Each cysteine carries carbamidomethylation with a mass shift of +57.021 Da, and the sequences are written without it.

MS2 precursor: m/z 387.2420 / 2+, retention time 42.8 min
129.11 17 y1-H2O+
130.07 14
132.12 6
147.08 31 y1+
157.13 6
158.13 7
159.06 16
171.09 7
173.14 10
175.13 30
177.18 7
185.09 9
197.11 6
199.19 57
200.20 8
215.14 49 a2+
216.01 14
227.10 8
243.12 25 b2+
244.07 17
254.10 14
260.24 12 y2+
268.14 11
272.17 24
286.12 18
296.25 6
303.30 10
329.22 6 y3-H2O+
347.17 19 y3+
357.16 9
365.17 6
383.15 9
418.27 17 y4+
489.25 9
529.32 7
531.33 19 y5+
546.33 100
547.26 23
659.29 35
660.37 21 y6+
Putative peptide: LELASLK
P(correct): 99%
Modifications: none
Backbone bonds with an ion: 6 of 6
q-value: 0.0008
Observed mass: 772.469 Da

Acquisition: Species: Mycolicibacterium smegmatis. Recorded for this sample: material: whole cells; medium: Middlebrook 7H9; time: mid-exponential phase (OD600 0.8); genotype: nagA deletion mutant. Digest: trypsin. The instrument was Orbitrap Fusion. Fragments were measured at unit resolution, so match them within 0.5 m/z.